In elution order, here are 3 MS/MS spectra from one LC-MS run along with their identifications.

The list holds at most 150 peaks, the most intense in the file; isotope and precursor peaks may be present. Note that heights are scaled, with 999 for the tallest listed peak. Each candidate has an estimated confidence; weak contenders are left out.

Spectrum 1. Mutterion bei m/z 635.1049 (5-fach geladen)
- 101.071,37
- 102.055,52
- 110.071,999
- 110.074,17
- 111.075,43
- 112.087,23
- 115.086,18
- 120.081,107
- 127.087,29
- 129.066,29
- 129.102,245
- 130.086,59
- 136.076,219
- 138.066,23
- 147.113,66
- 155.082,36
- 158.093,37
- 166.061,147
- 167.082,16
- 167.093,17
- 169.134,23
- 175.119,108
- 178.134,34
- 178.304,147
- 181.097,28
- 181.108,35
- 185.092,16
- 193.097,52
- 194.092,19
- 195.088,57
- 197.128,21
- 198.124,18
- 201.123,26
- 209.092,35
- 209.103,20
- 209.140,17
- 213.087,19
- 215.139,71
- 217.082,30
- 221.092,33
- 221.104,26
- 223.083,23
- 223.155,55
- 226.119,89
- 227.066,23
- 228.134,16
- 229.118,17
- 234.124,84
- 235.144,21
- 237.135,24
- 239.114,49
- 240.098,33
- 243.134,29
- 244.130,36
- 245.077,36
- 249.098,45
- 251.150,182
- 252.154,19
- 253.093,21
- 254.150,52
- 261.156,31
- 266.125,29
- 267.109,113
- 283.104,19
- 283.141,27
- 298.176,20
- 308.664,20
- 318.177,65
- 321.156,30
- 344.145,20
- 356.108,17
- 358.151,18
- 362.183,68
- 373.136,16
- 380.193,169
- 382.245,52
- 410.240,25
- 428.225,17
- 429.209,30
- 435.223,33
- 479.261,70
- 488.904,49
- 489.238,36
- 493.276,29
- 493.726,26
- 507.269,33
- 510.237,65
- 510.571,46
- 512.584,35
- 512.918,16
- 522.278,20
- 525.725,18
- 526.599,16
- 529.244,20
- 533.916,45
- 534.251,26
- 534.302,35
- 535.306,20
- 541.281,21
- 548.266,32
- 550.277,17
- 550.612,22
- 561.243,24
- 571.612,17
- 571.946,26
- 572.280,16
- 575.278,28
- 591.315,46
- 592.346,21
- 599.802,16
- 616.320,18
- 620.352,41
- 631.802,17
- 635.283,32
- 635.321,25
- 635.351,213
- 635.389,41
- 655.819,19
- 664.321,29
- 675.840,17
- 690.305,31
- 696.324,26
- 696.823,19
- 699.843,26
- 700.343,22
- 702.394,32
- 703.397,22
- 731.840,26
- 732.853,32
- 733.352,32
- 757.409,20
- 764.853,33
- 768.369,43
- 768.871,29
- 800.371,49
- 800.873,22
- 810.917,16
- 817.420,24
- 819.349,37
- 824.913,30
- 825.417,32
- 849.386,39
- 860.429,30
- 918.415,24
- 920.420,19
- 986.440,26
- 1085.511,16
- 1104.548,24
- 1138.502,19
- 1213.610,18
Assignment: IHEIVHM[+15.9949]EDRIHDAIAHGYVEDEQGNK
Probability: 0.90
Monoisotopic mass: 3170.4840 Da | Neutral mass: 3170.488 Da
Annotation: 101.071 [Imm-Q], 102.055 [Imm-E], 110.071 [Imm-H], 111.075 [Imm-H isotope], 112.087 [Imm-R-17], 129.102 [y1-18], 130.086 [y1-17], 136.076 [Imm-Y], 147.113 [y1], 223.155 [a2], 244.130 [y2-17], 251.150 [b2], 252.154 [b2 isotope], 261.156 [y2], 266.125 [int. AHG], 318.177 [y3], 344.145 [int. VED], 358.151 [int. HGY], 362.183 [b3-18], 373.136 [int. DEQ], 380.193 [b3], 428.225 [y4-18], 429.209 [y4-17], 479.261 [int. HEIV], 493.276 [b4], 522.278 [int. DRIH], 561.243 [y10-17^2+], 571.612 [b14^3+], 571.946 [b14^3+ isotope], 572.280 [b14^3+ 2nd isotope], 575.278 [y5], 592.346 [b5], 690.305 [y6], 819.349 [y7], 918.415 [y8], 1138.502 [y10]

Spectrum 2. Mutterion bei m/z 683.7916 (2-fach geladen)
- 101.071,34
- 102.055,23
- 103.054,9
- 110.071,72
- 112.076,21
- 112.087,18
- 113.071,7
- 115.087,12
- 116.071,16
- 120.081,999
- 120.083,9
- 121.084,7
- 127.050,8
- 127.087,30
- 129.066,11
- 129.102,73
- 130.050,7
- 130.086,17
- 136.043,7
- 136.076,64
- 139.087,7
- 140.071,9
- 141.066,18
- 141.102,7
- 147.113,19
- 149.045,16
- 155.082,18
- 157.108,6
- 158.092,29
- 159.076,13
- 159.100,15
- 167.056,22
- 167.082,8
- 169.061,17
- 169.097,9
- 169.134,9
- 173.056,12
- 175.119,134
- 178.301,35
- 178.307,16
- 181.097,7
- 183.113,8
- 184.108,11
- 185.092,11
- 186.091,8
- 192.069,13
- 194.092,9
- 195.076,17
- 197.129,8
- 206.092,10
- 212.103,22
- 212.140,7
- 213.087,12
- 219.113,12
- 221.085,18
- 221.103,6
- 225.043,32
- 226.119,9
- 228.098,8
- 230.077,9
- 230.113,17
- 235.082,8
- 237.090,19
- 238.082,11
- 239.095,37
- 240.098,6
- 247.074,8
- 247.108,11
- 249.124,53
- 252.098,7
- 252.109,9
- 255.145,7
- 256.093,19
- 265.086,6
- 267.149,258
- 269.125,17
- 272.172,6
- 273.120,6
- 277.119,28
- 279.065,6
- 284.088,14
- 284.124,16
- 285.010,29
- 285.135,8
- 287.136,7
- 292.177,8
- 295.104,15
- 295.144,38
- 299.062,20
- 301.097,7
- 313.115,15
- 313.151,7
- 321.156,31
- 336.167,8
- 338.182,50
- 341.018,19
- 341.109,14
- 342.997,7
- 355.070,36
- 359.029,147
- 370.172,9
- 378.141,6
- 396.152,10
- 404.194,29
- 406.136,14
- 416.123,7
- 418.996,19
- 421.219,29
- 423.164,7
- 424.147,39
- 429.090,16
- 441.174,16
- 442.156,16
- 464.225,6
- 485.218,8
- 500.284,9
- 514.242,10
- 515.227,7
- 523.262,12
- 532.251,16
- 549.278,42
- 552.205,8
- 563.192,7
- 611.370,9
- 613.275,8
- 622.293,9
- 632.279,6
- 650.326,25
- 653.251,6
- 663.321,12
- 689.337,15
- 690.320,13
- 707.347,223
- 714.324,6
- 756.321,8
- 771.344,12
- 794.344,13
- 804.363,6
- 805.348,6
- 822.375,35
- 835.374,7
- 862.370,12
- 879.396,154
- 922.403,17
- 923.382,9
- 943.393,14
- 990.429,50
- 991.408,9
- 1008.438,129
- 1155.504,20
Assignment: FFEGDGTQM[+15.9949]YR
Probability: 0.98
Monoisotopic mass: 1365.5660 Da | Neutral mass: 1365.569 Da
Annotation: 101.071 [Imm-Q], 102.055 [Imm-E], 112.087 [Imm-R-17], 120.081 [Imm-F], 121.084 [Imm-F isotope], 136.076 [Imm-Y], 141.066 [int. GT-18], 157.108 [y1-18], 158.092 [y1-17], 159.076 [int. GT], 173.056 [int. GD], 175.119 [y1], 212.103 [int. TQ-18], 230.077 [int. GDG], 230.113 [int. TQ], 249.124 [int. FE-28], 267.149 [a2], 269.125 [int. GTQ-18], 277.119 [int. FE], 287.136 [int. GTQ], 295.144 [b2], 321.156 [y2-17], 338.182 [y2], 421.219 [y3-64], 485.218 [y3], 549.278 [y4-64], 613.275 [y4], 650.326 [y5-64], 653.251 [b6], 707.347 [y6-64], 714.324 [y5], 771.344 [y6], 822.375 [y7-64], 879.396 [y8-64], 943.393 [y8], 1008.438 [y9-64], 1155.504 [y10-64]

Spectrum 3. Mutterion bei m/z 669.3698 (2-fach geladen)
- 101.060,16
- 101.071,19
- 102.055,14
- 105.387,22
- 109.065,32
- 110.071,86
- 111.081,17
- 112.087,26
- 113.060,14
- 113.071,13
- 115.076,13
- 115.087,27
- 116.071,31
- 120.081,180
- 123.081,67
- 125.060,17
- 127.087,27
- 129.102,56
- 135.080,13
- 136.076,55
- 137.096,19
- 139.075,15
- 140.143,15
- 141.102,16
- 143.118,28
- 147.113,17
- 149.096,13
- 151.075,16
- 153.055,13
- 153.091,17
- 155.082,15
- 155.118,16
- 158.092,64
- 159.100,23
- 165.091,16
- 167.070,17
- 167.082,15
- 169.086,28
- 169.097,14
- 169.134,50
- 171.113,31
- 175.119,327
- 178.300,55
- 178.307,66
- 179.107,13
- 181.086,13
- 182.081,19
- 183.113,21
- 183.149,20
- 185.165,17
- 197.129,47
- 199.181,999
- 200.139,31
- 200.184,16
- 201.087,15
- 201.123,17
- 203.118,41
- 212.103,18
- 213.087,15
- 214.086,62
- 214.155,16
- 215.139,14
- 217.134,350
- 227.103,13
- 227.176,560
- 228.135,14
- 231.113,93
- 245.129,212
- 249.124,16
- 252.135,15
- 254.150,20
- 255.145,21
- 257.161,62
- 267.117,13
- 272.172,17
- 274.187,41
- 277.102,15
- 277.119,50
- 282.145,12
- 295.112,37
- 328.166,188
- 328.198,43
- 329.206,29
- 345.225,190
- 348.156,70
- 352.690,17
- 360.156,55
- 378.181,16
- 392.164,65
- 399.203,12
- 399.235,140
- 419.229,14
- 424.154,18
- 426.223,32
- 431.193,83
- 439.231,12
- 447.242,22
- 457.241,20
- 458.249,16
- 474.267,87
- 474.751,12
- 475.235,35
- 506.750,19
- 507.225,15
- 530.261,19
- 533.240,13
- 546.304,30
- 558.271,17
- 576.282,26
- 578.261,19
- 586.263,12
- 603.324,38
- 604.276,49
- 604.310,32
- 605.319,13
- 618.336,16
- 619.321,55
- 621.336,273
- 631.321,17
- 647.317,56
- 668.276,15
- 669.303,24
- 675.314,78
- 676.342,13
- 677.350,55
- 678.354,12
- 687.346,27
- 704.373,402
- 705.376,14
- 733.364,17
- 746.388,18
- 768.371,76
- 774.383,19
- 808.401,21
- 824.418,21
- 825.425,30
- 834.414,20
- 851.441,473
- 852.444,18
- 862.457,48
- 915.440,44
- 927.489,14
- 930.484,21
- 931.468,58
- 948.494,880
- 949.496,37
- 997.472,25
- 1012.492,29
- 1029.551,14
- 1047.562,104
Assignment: LLVPFM[+15.9949]FEAVR
Probability: 0.99
Monoisotopic mass: 1336.7213 Da | Neutral mass: 1336.725 Da
Annotation: 102.055 [Imm-E], 112.087 [Imm-R-17], 120.081 [Imm-F], 158.092 [y1-17], 175.119 [y1], 199.181 [a2], 200.184 [a2 isotope], 227.176 [b2], 257.161 [y2-17], 274.187 [y2], 328.198 [y3-17], 345.225 [y3], 348.156 [int. FEA], 392.164 [int. PFM[+15.9949]], 424.154 [int. M[+15.9949]FE], 457.241 [y4-17], 474.267 [y4], 474.751 [y8-64^2+], 506.750 [y8^2+], 603.324 [y5-18], 604.310 [y5-17], 605.319 [y5-17 isotope], 621.336 [y5], 668.276 [int. PFM[+15.9949]FE], 704.373 [y6-64], 705.376 [y6-64 isotope], 768.371 [y6], 851.441 [y7-64], 852.444 [y7-64 isotope], 915.440 [y7], 948.494 [y8-64], 949.496 [y8-64 isotope], 1012.492 [y8], 1047.562 [y9-64]

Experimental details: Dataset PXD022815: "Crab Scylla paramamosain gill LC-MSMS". Species of origin: Scylla paramamosain. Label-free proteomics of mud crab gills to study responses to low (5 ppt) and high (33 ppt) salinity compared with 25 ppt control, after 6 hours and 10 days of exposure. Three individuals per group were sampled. The proteins had been digested by trypsin. The measurements used Orbitrap Fusion Lumos as the mass spectrometer and HCD for fragmentation.